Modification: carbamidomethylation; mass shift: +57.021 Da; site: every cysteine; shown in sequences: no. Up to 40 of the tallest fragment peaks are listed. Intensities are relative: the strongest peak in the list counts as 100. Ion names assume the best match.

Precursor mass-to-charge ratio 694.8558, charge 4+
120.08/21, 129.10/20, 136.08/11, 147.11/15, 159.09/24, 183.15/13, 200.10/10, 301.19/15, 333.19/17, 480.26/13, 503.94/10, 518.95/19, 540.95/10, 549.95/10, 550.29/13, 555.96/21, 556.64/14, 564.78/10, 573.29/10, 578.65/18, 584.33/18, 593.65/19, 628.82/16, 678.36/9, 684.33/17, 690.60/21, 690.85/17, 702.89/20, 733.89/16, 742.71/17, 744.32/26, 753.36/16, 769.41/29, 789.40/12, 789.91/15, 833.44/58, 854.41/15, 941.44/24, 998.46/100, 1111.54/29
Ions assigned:
ion	m/z
immonium F	120.08
y1-H2O	129.10
y1	147.11
immonium W	159.09
internal AQ	200.10
y2	333.19
y3	480.26
y15+++	550.29
b15+++	555.96
b10++	564.78
b16+++	593.65
b11++	628.82
y18+++	678.36
prec-NH3++++	690.60
prec-NH3++++ 13C	690.85
b13++	733.89
b21+++	742.71
b7	744.32
y6	753.36
b14++	769.41
b15++	833.44
y7	854.41
y8	941.44
y9	998.46
y10	1111.54
Peptide call: RTENGADDRLKPLAQIGSTSDAFWK
Confidence in the match: 99%
PTMs: none
Formula: C120H190N36O40
Monoisotopic mass: 2775.3940 Da
Precursor mass error: +0.0 ppm
Backbone bonds with an ion: 14 of 24
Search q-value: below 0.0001
Taxon: Mus musculus
Order taken from the database: R1-D7, D8-L10, P12-L13, S20-D21

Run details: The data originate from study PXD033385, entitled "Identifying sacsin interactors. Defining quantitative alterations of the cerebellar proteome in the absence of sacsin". The study's record names Homo sapiens and Mus musculus. Experimental condition: strain: C57BL/6; material: cerebellum; genotype: Sacs knockout; extract: whole tissue lysate (8 M urea); method: Orbitrap Exploris 480. The enzyme used for digestion was trypsin. Fragmentation: HCD.